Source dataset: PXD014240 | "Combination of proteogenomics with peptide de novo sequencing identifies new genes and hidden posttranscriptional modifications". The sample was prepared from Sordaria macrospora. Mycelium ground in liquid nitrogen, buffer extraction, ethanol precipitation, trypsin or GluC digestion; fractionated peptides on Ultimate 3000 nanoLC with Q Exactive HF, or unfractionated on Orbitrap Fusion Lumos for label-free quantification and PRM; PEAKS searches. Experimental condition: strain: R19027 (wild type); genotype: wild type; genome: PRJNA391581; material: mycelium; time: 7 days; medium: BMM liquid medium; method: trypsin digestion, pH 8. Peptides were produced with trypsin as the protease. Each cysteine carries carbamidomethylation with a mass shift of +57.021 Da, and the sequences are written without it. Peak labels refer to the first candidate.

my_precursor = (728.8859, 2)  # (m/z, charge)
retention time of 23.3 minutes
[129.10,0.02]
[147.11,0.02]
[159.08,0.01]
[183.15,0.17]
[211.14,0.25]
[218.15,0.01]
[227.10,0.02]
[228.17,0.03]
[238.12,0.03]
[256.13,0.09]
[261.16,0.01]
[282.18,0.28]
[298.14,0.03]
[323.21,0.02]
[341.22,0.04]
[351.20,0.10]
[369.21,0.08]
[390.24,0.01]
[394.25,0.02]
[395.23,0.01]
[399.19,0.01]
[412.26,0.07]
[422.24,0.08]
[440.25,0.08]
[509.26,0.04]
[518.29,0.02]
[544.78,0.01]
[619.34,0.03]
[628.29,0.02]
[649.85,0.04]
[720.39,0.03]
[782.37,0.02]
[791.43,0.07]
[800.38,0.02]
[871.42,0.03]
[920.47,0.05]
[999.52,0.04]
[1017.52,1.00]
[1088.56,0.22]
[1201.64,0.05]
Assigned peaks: y10 1017.52, int APL 282.18, int PL 211.14, y11 1088.56, int PL-CO 183.15, b4-H2O 351.20, b3 256.13, b5 440.25, b4 369.21, b5-H2O 422.24, a5 412.26, y8 791.43, y9 920.47, y12 1201.64, a4 341.22, y13++ 649.85, y10-H2O 999.52, y10++ 509.26, y7 720.39, b3-H2O 238.12, int APE 298.14, y6 619.34, int PEATTQ 628.29, y1 147.11, int PE 227.10, y5 518.29, y1-H2O 129.10, y4 390.24, y11++ 544.78, int PEAT 399.19, b2 159.08, y2 218.15
Matches:
1. SAPLAPEATTQTAAK - 0.99
Elemental formula: C62H105N17O23
Monoisotopic mass: 1455.7569 Da
Share of listed intensity explained: 95%
Backbone bonds with an ion: 12 of 14
Source protein: Tryptophan--tRNA ligase, mitochondrial (SMACR_08087, A0A8S8ZQX3)
Precursor neutral mass: 1455.757 Da
Order not fixed by the main ion series: S1-A2, T12-A13